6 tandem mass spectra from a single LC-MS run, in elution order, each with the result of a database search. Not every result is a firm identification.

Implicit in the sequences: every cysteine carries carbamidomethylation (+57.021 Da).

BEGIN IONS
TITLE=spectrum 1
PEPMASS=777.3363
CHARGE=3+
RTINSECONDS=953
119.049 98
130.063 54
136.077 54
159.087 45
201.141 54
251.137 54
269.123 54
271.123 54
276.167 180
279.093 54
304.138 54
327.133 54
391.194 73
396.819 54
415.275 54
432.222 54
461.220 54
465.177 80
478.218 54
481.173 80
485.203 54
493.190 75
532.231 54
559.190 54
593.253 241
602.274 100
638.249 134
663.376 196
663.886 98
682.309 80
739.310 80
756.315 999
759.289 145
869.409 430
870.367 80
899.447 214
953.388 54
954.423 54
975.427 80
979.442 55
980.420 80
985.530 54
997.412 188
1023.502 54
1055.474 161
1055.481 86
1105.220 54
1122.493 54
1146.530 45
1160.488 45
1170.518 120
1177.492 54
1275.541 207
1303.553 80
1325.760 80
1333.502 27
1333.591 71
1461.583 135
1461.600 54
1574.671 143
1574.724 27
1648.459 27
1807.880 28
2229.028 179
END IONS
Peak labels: 276.167 -> y2, 391.194 -> y3, 593.253 -> y5, 756.315 -> y6, 869.409 -> y7, 1055.481 -> y8, 1170.518 -> y9, 1333.591 -> y10, 997.412 -> b9, 1160.488 -> b10, 638.249 -> b11++, 1461.583 -> b12, 1574.671 -> b13, 304.138 -> b3-H2O, 602.274 -> b6-H3PO4, 899.447 -> b9-H3PO4, 682.309 -> b12-H3PO4++, 465.177 -> int YDW, 136.077 -> immonium Y
Leading candidate: PSHPNS[+79.9663]PTVYDWLYSDDTR
Assignment confidence: fair, 65%
Alternative assignments: PS[+79.9663]HPNSPTVYDWLYSDDTR - speculative, 20%
From protein: Dormancy-associated protein homolog 1 (DRMH1, P93017)

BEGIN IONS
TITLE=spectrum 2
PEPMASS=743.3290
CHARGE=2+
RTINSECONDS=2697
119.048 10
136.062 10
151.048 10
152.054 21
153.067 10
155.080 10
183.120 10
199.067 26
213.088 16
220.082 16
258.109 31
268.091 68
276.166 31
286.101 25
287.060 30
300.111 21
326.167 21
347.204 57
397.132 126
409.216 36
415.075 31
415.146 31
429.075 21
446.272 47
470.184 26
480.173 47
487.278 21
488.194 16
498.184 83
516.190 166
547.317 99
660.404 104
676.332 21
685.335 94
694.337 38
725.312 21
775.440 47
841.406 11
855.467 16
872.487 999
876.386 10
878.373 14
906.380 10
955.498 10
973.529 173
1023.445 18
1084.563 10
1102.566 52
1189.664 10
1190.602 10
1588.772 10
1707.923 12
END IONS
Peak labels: 276.166 -> y2, 347.204 -> y3, 446.272 -> y4, 547.317 -> y5, 660.404 -> y6, 775.440 -> y7, 872.487 -> y8, 973.529 -> y9, 487.278 -> y9++, 1102.566 -> y10, 855.467 -> y8-NH3, 1084.563 -> y10-H2O, 213.088 -> int PD
Leading candidate: AS[+79.9663]GSETPDLTVATR as its M+1 isotope
Assignment confidence: tentative, 45%
Alternative assignments: ASGS[+79.9663]ETPDLTVATR as its M+1 isotope - tentative, 45%

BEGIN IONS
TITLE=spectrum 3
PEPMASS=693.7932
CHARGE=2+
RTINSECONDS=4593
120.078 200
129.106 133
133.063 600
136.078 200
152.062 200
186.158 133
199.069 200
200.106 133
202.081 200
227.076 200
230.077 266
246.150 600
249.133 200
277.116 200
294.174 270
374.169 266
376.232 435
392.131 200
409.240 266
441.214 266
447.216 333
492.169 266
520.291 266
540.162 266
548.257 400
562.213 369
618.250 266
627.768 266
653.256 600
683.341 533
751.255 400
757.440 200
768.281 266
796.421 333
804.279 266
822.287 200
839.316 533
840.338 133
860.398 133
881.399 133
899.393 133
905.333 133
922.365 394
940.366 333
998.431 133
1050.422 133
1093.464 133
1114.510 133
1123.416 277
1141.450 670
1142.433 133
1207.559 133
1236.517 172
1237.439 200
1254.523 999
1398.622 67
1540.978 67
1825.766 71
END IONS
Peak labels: 133.063 -> y1, 246.150 -> y2, 447.216 -> y4, 548.257 -> y5, 881.399 -> y8, 277.116 -> b2, 653.256 -> b5, 768.281 -> b6, 839.316 -> b7, 940.366 -> b8, 1141.450 -> b10, 1254.523 -> b11, 1093.464 -> y10-NH3, 751.255 -> b6-NH3, 822.287 -> b7-NH3, 922.365 -> b8-H2O, 1123.416 -> b10-H2O, 1236.517 -> b11-H2O, 202.081 -> int SN, 230.077 -> int DN, 374.169 -> int ATSN, 492.169 -> int DNFD
Leading candidate: FEDNFDATSNLN
Assignment confidence: firm, 99%
Alternative assignments: none
Error: -1.2 ppm; From protein: Oxygen-evolving enhancer protein 2-1, chloroplastic (PSBP1, Q42029); Peptide ends: one end was not made by the enzyme

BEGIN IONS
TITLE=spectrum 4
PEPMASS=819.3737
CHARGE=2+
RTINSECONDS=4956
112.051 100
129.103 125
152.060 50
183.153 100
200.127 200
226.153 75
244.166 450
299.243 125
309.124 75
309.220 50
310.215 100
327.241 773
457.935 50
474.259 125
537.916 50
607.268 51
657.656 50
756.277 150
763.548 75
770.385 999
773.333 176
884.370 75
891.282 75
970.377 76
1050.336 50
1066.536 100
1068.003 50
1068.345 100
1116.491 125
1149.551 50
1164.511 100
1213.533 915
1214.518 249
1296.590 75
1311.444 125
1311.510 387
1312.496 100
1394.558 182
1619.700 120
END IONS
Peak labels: 244.166 -> y2, 474.259 -> y4, 756.277 -> y6, 1311.510 -> y11, 327.241 -> b3, 1164.511 -> b10, 1394.558 -> b12, 129.103 -> y1-H2O, 226.153 -> y2-H2O, 773.333 -> y7-H3PO4, 1116.491 -> y10-H3PO4, 1213.533 -> y11-H3PO4, 607.268 -> y11-H3PO4++, 310.215 -> b3-NH3, 1066.536 -> b10-H3PO4, 1296.590 -> b12-H3PO4, 299.243 -> a3, 770.385 -> parent-H3PO4++
Leading candidate: KVVPTNQDS[+79.9663]DTEPK
Assignment confidence: good, 85%
Alternative assignments: none
Error: -1.0 ppm; Peptide ends: one end was not made by the enzyme

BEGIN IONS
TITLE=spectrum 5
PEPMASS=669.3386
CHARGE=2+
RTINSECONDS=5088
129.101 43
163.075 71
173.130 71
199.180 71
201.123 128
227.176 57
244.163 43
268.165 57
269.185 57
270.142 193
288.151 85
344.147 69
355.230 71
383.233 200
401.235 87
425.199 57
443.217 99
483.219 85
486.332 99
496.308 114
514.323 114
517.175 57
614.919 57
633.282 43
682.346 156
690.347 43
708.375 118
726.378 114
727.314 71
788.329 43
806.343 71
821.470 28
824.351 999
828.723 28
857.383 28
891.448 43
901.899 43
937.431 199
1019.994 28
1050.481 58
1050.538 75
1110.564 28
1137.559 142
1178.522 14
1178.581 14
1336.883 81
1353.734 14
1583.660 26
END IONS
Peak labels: 244.163 -> y2, 727.314 -> y6, 824.351 -> y7, 937.431 -> y8, 1050.538 -> y9, 1137.559 -> y10, 201.123 -> b2, 288.151 -> b3, 401.235 -> b4, 514.323 -> b5, 129.101 -> y1-H2O, 726.378 -> y7-H3PO4, 806.343 -> y7-H2O, 270.142 -> b3-H2O, 383.233 -> b4-H2O, 496.308 -> b5-H2O, 173.130 -> a2, 199.180 -> int LL-CO, 227.176 -> int LL
Leading candidate: SLSLLPSQTS[+79.9663]PK
Assignment confidence: fair, 80%
Alternative assignments: SLSLLPSQT[+79.9663]SPK - speculative, 10%; SLSLLPS[+79.9663]QTSPK - speculative, 5%

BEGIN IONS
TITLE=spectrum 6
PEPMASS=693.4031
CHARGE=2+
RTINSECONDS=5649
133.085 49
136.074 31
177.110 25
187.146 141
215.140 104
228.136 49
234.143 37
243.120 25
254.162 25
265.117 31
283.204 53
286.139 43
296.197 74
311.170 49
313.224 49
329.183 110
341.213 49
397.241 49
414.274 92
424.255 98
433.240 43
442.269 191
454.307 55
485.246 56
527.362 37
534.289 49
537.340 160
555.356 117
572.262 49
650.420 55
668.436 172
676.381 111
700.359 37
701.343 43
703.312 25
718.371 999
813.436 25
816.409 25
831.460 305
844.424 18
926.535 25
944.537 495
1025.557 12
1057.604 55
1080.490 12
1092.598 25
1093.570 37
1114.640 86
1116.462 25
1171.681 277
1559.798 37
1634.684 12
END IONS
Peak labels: 234.143 -> y2, 433.240 -> y4, 534.289 -> y5, 718.371 -> y7, 831.460 -> y8, 944.537 -> y9, 1114.640 -> y11, 1171.681 -> y12, 215.140 -> b2, 329.183 -> b4, 442.269 -> b5, 555.356 -> b6, 668.436 -> b7, 700.359 -> y7-H2O, 701.343 -> y7-NH3, 813.436 -> y8-H2O, 926.535 -> y9-H2O, 311.170 -> b4-H2O, 424.255 -> b5-H2O, 537.340 -> b6-H2O, 650.420 -> b7-H2O, 187.146 -> a2, 414.274 -> a5, 228.136 -> int LGG, 286.139 -> int PST
Leading candidate: TLGGILLPSTAQSK
Assignment confidence: firm, 99%
Alternative assignments: none
Error: -0.7 ppm; From protein: 20 kDa chaperonin, chloroplastic (CPN20, O65282)

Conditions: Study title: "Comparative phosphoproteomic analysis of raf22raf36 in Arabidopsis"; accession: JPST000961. The sample was obtained from Arabidopsis thaliana. The digesting enzyme was trypsin. For these measurements the instrument was TripleTOF 5600.